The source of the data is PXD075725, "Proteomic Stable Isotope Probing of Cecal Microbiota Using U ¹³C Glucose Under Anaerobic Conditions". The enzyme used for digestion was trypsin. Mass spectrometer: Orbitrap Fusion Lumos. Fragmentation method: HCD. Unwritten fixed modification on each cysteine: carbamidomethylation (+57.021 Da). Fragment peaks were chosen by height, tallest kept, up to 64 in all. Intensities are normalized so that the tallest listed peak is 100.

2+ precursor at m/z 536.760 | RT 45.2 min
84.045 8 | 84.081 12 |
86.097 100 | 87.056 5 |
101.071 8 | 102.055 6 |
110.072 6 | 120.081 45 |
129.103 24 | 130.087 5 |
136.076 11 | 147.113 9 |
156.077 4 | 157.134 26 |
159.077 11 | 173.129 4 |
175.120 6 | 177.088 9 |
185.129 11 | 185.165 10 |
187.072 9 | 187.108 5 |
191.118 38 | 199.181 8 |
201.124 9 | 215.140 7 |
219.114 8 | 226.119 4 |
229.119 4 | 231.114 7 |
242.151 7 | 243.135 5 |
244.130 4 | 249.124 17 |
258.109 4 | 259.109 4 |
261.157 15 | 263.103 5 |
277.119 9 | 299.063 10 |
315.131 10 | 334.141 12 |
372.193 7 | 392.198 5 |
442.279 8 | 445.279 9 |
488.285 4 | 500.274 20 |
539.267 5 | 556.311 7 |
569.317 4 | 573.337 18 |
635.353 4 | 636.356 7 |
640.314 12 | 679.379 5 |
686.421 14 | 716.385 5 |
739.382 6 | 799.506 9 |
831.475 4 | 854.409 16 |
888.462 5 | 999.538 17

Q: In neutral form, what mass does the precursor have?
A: Applying (m/z − 1.00728) × 2 yields 1071.505 Da.

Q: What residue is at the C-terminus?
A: Lysine, K.

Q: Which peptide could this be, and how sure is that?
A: AFDVTFMNK
Estimated confidence: 99%
Could also be: n/a

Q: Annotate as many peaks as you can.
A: 147.113 = y1+ +K, 261.157 = y2+ +N, 392.198 = y3+ +M, 539.267 = y4+ +F, 640.314 = y5+ +T, 739.382 = y6+ +V, 854.409 = y7+ +D, 219.114 = b2+ +AF, 334.141 = b3+ +D, 129.103 = y1-H2O+, 130.087 = y1-NH3+, 244.130 = y2-NH3+, 191.118 = a2+, 84.081 = imm(K-NH3), 87.056 = imm(N), 120.081 = imm(F)

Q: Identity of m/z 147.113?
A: Peak at m/z 147.113, assigned y1+: the last residue (K), charge 1+.